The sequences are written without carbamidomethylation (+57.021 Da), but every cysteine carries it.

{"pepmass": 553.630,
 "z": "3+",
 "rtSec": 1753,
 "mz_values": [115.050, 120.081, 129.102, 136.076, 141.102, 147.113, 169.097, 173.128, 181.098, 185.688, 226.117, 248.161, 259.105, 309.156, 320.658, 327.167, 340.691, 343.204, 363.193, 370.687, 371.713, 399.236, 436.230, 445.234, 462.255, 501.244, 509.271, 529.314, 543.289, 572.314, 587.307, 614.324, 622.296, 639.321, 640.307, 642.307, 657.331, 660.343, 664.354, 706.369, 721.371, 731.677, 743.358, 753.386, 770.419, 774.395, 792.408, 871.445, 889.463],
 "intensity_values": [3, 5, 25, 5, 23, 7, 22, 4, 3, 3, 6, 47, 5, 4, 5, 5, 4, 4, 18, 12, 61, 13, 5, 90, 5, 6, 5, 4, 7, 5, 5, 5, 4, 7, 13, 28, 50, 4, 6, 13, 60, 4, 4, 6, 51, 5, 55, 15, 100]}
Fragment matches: 147.113 y1 +K, 248.161 y2 +T, 363.193 y3 +D, 462.255 y4 +V, 664.354 y6 +TT, 721.371 y7 +G, 792.408 y8 +A, 889.463 y9 +P, 445.234 y9++, 587.307 y12++ +GNI, 399.236 b3 +VGK[+114.0429], 543.289 b5 +SG, 657.331 b6 +N, 770.419 b7 +I, 706.369 b14++, 774.395 y8-H2O, 871.445 y9-H2O, 436.230 y9-H2O++, 639.321 b6-H2O, 640.307 b6-NH3, 320.658 b6-NH3++, 753.386 b7-NH3, 129.102 a2, 141.102 int. PA-CO, 169.097 int. PA, 226.117 int. PAG, 259.105 int. SGN, 327.167 int. PAGT, 501.244 int. K[+114.0429]SGN
Best match: VGK[+114.0429]SGNIPAGTTVDTK (confidence 99%)
Formula: C69H119N21O26
Intensity explained: 80%
Protein: Protein argonaute-2 (Ago2, Q8CJG0)
Residues: 725-740

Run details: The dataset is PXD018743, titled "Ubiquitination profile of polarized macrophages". organism=Mus musculus. The sample was digested using trypsin. Instrument and fragmentation method: Q Exactive, HCD.